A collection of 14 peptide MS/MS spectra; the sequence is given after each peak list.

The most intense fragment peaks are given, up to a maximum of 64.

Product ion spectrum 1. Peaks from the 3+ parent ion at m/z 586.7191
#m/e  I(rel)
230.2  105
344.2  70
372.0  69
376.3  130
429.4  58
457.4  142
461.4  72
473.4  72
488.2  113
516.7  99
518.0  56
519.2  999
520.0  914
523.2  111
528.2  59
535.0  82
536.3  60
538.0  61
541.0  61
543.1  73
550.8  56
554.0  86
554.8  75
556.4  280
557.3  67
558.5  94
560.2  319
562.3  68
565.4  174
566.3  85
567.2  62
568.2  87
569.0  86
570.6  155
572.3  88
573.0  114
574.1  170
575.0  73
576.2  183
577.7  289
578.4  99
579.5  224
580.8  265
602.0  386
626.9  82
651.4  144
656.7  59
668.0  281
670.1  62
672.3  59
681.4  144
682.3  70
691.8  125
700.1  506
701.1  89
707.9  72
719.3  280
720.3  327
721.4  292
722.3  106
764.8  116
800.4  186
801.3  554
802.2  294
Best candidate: [TMT6plex]-NIVPALTSK[TMT6plex]K[TMT6plex] [98%]
Fragment annotation: {"y1": 376.3, "y5(2+)": 518.0, "y7(2+)": 602.0, "y8(2+)": 651.4, "b1": 344.2, "b2": 457.4, "b3": 556.4, "a2": 429.4, "b3 isotope": 557.3}

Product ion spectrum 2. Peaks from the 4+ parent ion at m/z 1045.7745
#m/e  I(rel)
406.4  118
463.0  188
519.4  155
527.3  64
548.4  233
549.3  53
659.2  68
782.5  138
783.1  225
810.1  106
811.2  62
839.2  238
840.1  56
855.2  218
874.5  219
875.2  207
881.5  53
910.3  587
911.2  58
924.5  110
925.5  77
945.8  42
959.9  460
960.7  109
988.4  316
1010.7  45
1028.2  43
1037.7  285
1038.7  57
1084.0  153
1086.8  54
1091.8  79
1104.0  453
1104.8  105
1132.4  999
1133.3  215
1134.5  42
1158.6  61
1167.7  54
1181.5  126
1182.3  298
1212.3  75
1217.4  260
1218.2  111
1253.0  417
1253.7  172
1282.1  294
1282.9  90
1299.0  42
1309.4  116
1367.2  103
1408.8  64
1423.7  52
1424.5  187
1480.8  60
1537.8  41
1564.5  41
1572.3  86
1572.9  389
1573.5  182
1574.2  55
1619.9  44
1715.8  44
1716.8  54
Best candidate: [TMT6plex]-TITHELLPSINDIAAVGPESFYATNDHYFADPYLR [99%]
Fragment annotation: {"y4": 548.4, "y7": 881.5, "y9": 1181.5, "y18(2+)": 1104.0, "y19(2+)": 1132.4, "y21(2+)": 1217.4, "y22(2+)": 1253.0, "y23(2+)": 1309.4, "y25(2+)": 1423.7, "y28(2+)": 1572.3, "b5(2+)": 406.4, "b6": 924.5, "b6(2+)": 463.0, "b7": 1037.7, "b7(2+)": 519.4, "b12(2+)": 782.5, "b13(2+)": 839.2, "b14(2+)": 874.5, "b15(2+)": 910.3, "b16(2+)": 959.9, "b17(2+)": 988.4, "y29-H2O(2+)": 1619.9, "b3-H2O": 527.3, "y4 isotope": 549.3, "b6 isotope": 925.5, "b7 isotope": 1038.7}

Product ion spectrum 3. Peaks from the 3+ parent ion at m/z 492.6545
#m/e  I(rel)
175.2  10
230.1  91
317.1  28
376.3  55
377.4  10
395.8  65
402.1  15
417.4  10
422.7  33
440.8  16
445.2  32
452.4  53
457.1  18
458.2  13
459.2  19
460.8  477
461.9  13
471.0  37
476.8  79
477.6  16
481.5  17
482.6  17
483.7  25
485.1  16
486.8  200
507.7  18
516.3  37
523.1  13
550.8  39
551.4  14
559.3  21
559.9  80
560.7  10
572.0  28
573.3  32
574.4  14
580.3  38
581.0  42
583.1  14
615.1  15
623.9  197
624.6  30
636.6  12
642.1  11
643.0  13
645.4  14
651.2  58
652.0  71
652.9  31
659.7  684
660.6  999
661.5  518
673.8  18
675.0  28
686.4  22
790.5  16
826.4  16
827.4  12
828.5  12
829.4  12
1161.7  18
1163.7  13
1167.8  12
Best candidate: [TMT6plex]-NTQLGK[TMT6plex]K[TMT6plex] [90%]
Fragment annotation: {"y1": 376.3, "y3(2+)": 395.8, "y4(2+)": 452.4, "y5(2+)": 516.3, "b2": 445.2, "b3": 573.3, "b4": 686.4, "b6(2+)": 550.8, "precursor-H2O(3+)": 486.8, "y1 isotope": 377.4, "b3 isotope": 574.4}

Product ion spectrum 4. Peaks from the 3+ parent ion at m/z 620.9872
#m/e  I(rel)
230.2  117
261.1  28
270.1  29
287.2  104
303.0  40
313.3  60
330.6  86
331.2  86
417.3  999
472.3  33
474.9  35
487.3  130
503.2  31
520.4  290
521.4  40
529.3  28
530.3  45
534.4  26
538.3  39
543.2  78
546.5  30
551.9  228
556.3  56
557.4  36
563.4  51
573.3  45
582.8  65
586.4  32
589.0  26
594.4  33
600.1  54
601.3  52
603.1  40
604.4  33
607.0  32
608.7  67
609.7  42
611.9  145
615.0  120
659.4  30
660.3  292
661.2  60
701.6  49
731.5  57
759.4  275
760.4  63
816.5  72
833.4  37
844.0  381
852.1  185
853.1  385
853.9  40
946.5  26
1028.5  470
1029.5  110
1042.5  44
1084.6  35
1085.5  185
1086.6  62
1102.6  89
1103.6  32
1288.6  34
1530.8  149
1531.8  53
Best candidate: [Acetyl]-MEK[TMT6plex]VPGDMEIERR [99%]
Fragment annotation: {"y2": 331.2, "y4": 573.3, "y4(2+)": 287.2, "y6": 833.4, "y6(2+)": 417.3, "y7(2+)": 474.9, "y8(2+)": 503.2, "y9": 1102.6, "y9(2+)": 551.9, "y10(2+)": 601.3, "y11(3+)": 520.4, "b2": 303.0, "b3": 660.3, "b3(2+)": 330.6, "b4": 759.4, "b7": 1028.5, "b9": 1288.6, "b10(2+)": 701.6, "b11": 1530.8, "b12(2+)": 844.0, "y2-H2O": 313.3, "y4-NH3": 556.3, "y9-NH3": 1085.5, "a4": 731.5, "precursor-H2O(3+)": 615.0, "b3 isotope": 661.2, "b4 isotope": 760.4, "b7 isotope": 1029.5, "y9-NH3 isotope": 1086.6, "y9 isotope": 1103.6, "b11 isotope": 1531.8}

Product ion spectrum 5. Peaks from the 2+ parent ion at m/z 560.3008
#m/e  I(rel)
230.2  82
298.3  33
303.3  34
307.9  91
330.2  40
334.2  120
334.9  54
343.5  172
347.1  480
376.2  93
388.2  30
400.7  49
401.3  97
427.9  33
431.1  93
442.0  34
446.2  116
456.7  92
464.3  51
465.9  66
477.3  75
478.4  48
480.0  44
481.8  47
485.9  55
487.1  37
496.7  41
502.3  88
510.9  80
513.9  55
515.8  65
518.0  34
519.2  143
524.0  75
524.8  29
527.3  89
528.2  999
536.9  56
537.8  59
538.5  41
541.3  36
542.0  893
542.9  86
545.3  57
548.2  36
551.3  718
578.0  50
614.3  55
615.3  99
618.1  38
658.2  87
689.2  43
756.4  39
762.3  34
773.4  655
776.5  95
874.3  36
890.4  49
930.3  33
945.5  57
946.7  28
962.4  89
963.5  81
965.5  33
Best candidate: [TMT6plex]-NSAGVDTAR [98%]
Fragment annotation: {"y3": 347.1, "y7": 689.2, "y8": 776.5, "b2": 431.1, "b3": 502.3, "b5": 658.2, "b6": 773.4, "b7": 874.3, "b8": 945.5, "y3-NH3": 330.2, "b4-H2O": 541.3, "b6-NH3": 756.4, "precursor-H2O(2+)": 551.3, "b8 isotope": 946.7}

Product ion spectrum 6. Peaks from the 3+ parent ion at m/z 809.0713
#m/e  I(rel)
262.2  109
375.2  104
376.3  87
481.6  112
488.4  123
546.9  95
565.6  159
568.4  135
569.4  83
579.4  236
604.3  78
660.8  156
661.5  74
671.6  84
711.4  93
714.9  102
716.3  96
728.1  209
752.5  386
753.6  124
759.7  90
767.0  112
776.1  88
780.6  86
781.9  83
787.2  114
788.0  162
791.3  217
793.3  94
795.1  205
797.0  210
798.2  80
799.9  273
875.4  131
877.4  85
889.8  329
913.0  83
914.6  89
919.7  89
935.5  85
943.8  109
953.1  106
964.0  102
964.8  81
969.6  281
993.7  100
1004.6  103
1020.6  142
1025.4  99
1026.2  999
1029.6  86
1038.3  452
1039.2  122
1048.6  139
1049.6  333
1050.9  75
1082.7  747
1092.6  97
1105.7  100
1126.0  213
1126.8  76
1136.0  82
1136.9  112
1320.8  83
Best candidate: [TMT6plex]-SFWGGTQVDLTEEEELLSR [90%]
Fragment annotation: {"y2": 262.2, "y3": 375.2, "y4": 488.4, "y7": 875.4, "y8": 1004.6, "y9": 1105.7, "b7": 993.7, "b8": 1092.6, "b9(2+)": 604.3, "b10": 1320.8, "b10(2+)": 660.8, "b11(2+)": 711.4, "b12(2+)": 776.1, "b15(2+)": 969.6, "b16(2+)": 1026.2, "b17(2+)": 1082.7, "b18(2+)": 1126.0, "b12-H2O(2+)": 767.0}

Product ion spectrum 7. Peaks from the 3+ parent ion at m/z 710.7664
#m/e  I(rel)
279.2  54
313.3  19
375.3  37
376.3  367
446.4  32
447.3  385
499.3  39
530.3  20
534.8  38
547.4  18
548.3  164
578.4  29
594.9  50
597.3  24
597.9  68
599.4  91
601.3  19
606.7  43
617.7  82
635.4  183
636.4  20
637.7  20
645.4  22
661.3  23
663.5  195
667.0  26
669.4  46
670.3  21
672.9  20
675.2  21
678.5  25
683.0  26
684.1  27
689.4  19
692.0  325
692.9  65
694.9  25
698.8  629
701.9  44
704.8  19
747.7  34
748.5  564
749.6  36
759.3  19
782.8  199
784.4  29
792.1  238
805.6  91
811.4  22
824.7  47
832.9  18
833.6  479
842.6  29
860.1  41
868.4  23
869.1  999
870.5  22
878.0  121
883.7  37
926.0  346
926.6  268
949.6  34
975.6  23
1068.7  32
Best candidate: [TMT6plex]-GLVAVITGGASGLGLSTAK[TMT6plex] [99%]
Fragment annotation: {"y1": 376.3, "y2": 447.3, "y3": 548.3, "y4": 635.4, "y5": 748.5, "y6": 805.6, "y8": 975.6, "b5": 669.4, "b7": 883.7, "b10": 1068.7, "b11(2+)": 578.4, "b13(2+)": 663.5, "b14(2+)": 692.0, "b16(2+)": 792.1, "b17(2+)": 842.6, "b18(2+)": 878.0, "b12-H2O(2+)": 597.9, "b17-H2O(2+)": 833.6, "b18-H2O(2+)": 869.1, "y4 isotope": 636.4, "b5 isotope": 670.3, "y5 isotope": 749.6}

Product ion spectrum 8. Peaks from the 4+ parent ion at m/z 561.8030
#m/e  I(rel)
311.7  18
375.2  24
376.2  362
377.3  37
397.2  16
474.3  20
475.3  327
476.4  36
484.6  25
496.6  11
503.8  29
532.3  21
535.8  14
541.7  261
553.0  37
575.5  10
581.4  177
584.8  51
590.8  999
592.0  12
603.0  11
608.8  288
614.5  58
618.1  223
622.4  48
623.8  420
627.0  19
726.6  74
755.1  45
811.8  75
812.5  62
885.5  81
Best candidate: [TMT6plex]-FHPEHFLDAQGNFVK[TMT6plex] [99%]
Fragment annotation: {"y1": 376.2, "y2": 475.3, "y3": 622.4, "b10(2+)": 726.6, "b11(2+)": 755.1, "b12(2+)": 811.8, "b12(3+)": 541.7, "b13(2+)": 885.5, "b13(3+)": 590.8, "b14(3+) or y14(3+)": 623.8, "y2 isotope": 476.4}

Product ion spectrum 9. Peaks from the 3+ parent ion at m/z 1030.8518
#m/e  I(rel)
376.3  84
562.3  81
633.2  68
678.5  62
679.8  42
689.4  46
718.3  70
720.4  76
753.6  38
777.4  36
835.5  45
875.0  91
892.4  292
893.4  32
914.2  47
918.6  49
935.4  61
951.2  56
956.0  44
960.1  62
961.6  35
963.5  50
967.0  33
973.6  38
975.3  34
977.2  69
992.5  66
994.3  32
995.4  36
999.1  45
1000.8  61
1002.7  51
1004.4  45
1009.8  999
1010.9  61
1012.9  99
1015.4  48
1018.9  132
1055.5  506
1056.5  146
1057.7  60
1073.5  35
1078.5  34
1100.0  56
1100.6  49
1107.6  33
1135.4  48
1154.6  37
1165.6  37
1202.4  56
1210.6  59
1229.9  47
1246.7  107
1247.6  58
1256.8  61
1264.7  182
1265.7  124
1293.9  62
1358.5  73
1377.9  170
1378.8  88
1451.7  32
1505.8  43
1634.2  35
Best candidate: [TMT6plex]-SVYVVDDASVLGAQDSTVYGDSAGEK[TMT6plex] [99%]
Fragment annotation: {"y1": 376.3, "y3": 562.3, "y5": 720.4, "y6": 835.5, "y8": 1055.5, "y9": 1154.6, "y16(2+)": 914.2, "y17(2+)": 963.5, "b4": 678.5, "b5": 777.4, "b8": 1078.5, "b9": 1165.6, "b10": 1264.7, "b11": 1377.9, "b13": 1505.8, "b13(2+)": 753.6, "b15(2+)": 875.0, "b16(2+)": 918.6, "b18(2+)": 1018.9, "b10-H2O": 1246.7, "b18-H2O(2+)": 1009.8, "y7 or b6": 892.4, "y8 isotope": 1056.5, "b10-H2O isotope": 1247.6, "b10 isotope": 1265.7, "b11 isotope": 1378.8}

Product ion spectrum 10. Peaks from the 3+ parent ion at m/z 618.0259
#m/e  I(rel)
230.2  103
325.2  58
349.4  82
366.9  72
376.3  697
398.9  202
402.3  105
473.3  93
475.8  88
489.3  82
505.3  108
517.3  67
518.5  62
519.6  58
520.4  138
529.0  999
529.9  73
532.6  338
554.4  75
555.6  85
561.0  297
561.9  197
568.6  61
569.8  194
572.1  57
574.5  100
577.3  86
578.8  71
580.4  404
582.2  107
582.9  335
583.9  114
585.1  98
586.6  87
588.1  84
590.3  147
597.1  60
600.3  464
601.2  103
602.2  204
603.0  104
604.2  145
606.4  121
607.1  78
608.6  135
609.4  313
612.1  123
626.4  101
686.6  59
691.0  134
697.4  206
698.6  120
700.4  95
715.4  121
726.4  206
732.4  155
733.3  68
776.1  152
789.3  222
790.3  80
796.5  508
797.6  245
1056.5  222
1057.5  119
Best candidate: [TMT6plex]-GLLIAVPGLGPQATC[Carbamidomethyl]R [90%]
Fragment annotation: {"y6": 732.4, "y6(2+)": 366.9, "y7": 789.3, "y10": 1056.5, "y10(2+)": 529.0, "y11(2+)": 578.8, "b4": 626.4, "b5": 697.4, "b6": 796.5, "b8(2+)": 475.8, "b9(2+)": 532.6, "b10(2+)": 561.0, "b11(2+)": 609.4, "b11-H2O(2+)": 600.3, "precursor-H2O(3+)": 612.1, "b5 isotope": 698.6, "y6 isotope": 733.3, "y7 isotope": 790.3, "b6 isotope": 797.6, "y10 isotope": 1057.5}

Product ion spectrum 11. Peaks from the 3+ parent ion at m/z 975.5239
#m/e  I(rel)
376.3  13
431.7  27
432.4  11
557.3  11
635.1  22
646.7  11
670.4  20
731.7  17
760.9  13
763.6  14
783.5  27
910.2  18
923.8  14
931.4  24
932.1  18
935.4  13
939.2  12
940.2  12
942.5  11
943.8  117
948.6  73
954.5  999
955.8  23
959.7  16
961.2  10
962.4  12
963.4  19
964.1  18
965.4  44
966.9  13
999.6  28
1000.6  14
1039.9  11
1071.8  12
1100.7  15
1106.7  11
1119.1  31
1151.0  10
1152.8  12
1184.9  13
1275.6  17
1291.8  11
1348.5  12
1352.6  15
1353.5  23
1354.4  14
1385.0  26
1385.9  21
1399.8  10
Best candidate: [TMT6plex]-GGNVLITDTWISM[Oxidation]GQEDEK[TMT6plex]K[TMT6plex] [99%]
Fragment annotation: {"y3(2+)": 431.7, "b6": 783.5, "b8": 999.6, "y12-H2O(2+)": 954.5, "y15-H2O(2+)": 1119.1, "b10-H2O(2+)": 635.1, "b16-H2O(2+)": 965.4, "b8 isotope": 1000.6}

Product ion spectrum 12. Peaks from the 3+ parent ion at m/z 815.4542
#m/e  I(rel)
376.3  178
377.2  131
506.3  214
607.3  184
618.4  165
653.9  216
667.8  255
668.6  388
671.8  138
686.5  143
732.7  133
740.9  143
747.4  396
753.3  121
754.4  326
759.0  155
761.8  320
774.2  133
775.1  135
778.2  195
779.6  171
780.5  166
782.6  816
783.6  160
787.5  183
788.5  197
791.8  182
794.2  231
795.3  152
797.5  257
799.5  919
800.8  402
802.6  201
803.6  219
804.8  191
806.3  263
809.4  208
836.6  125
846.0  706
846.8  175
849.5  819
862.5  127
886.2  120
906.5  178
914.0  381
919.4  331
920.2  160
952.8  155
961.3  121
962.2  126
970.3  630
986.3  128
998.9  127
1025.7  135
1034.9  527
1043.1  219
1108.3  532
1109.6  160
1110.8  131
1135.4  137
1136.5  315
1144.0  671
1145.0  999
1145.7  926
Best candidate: [TMT6plex]-FETFPTSVSK[TMT6plex]DELEK[TMT6plex] [99%]
Fragment annotation: {"y1": 376.3, "y3": 618.4, "y4": 747.4, "y5": 862.5, "y7(2+)": 653.9, "y10(2+)": 797.5, "y11(2+)": 846.0, "y12(2+)": 919.4, "y13(2+)": 970.3, "b2": 506.3, "b3": 607.3, "b4": 754.4, "b11(2+)": 849.5, "b12(2+)": 914.0, "y14(2+) or b14(2+)": 1034.9}

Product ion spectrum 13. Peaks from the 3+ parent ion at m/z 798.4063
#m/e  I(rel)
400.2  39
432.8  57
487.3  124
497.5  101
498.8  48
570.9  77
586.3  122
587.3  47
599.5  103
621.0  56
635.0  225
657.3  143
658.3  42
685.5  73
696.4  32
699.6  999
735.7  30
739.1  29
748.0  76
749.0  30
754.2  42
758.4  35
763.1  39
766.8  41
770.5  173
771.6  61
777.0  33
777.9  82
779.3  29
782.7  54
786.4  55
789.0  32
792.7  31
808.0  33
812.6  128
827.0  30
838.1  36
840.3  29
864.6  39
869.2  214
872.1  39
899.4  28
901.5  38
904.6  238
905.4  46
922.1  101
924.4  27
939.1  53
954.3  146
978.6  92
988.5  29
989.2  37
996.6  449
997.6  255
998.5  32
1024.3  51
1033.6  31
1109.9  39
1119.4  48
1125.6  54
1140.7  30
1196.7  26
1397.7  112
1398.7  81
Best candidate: [TMT6plex]-RAFMEEFGAEPELAVSAPGR [99%]
Fragment annotation: {"y4": 400.2, "y5": 487.3, "y6": 586.3, "y7": 657.3, "y8": 770.5, "y10": 996.6, "y10(2+)": 498.8, "y11": 1125.6, "y12": 1196.7, "b5": 864.6, "b5(2+)": 432.8, "b6(2+)": 497.5, "b7": 1140.7, "b7(2+)": 570.9, "b9(2+)": 635.0, "b10": 1397.7, "b10(2+)": 699.6, "b11(2+)": 748.0, "b12(2+)": 812.6, "b13(2+)": 869.2, "b14(2+)": 904.6, "b15(2+)": 954.3, "y10-H2O": 978.6, "y7 isotope": 658.3, "y8 isotope": 771.6, "b10 isotope": 1398.7}

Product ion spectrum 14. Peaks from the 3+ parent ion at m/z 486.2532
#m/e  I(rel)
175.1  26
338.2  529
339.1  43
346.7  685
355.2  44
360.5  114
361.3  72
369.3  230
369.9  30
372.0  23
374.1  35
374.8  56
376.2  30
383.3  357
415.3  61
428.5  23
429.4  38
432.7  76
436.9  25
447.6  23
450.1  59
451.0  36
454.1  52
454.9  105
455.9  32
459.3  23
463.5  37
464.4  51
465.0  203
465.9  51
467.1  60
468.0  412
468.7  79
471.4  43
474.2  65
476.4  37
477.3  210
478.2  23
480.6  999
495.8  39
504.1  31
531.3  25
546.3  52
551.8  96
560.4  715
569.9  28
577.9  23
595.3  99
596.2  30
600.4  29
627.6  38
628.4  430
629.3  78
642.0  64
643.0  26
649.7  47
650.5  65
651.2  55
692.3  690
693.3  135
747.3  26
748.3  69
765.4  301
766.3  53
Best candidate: [TMT6plex]-VNANHPQEYR [99%]
Fragment annotation: {"y1": 175.1, "y2": 338.2, "y3": 467.1, "y4": 595.3, "y5": 692.3, "y5(2+)": 346.7, "b4": 628.4, "b5": 765.4, "b5(2+)": 383.3, "b8(2+)": 560.4, "y4 isotope": 596.2, "b4 isotope": 629.3, "y5 isotope": 693.3, "b5 isotope": 766.3}

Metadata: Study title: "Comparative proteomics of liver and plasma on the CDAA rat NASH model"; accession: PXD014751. In terms of species, the sample is from Rattus norvegicus. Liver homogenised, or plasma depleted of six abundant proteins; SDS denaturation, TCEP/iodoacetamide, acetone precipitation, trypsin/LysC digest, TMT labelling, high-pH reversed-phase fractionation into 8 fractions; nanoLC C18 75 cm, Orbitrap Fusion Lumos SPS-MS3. Recorded for this sample: strain: Han Wistar (RjHan:WI); time: 12 weeks on diet; diet: CDAA and CSAA animals mixed in one TMT plex. Protease used: trypsin. The instrument was Orbitrap Fusion Lumos, and the fragmentation method was CID. Low-resolution MS/MS; allow 0.5 m/z on fragment masses.